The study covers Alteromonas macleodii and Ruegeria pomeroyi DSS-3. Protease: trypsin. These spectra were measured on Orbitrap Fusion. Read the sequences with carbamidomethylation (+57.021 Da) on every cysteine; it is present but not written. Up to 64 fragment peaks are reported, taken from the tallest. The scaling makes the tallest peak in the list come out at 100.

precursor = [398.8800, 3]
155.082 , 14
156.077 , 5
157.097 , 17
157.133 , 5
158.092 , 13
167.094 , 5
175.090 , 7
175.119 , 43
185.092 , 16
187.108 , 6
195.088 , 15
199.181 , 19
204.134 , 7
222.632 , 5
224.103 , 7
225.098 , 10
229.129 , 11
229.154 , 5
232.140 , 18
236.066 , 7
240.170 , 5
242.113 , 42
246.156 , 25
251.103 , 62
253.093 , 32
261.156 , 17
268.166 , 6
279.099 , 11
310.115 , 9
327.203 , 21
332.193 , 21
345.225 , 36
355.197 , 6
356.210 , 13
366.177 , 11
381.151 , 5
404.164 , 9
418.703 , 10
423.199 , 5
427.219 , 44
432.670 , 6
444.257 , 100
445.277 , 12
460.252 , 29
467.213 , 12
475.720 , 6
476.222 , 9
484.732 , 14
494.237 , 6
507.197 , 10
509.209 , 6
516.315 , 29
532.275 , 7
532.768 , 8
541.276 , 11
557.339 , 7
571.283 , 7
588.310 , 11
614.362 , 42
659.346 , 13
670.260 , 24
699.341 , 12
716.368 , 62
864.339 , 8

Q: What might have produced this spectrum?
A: LLDHGAQDVAR [very high]

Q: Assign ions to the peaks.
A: 716.368: y7, 427.219: y8 2+, 175.119: y1, 345.225: y3, 460.252: y4, 246.156: y2, 199.181: a2, 484.732: y9 2+, 158.092: y1-NH3, 659.346: y6, 699.341: y7-NH3, 366.177: internal LDH, 229.129: y2-NH3, 588.310: y5, 541.276: y10 2+, 418.703: y8-NH3 2+, 310.115: internal DHG, 476.222: y9-NH3 2+, 571.283: y5-NH3, 381.151: internal DHGA, 423.199: internal LDHG
Further peaks fit a co-eluting peptide: SPGIPTAR/2 at m/z 399.73, with 185.092: b2, 242.113: b3, 355.197: b4, 444.257: y4, 557.339: y5, 614.362: y6